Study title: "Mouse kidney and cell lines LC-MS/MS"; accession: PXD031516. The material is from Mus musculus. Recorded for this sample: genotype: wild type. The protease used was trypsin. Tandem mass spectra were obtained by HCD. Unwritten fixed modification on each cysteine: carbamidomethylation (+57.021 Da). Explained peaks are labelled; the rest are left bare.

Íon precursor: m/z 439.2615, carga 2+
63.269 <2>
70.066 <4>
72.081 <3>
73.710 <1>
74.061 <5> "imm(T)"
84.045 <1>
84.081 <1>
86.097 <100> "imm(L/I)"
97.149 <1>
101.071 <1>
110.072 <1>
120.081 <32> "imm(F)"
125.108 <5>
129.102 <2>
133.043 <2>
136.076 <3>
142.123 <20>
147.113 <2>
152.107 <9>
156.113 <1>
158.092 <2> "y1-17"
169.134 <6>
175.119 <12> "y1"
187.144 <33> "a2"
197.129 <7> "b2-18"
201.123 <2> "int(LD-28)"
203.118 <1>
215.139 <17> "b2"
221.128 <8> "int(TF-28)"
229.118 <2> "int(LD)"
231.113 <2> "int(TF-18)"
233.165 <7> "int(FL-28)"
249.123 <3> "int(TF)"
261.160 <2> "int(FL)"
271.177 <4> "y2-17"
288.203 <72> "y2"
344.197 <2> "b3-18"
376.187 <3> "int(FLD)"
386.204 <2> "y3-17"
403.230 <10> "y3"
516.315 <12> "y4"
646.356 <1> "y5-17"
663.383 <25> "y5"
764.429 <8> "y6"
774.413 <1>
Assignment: LTFLDLR (99%)
Molecular formula: C41H68N10O11
Theoretical neutral mass: 876.5069 Da
Backbone bonds with an ion: 6 of 6
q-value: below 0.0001
Source protein: Leucine-rich repeat-containing protein 40 (Lrrc40, Q9CRC8)
Residues: 474-480
Protein's organism: Mus musculus
Measured neutral mass: 876.508 Da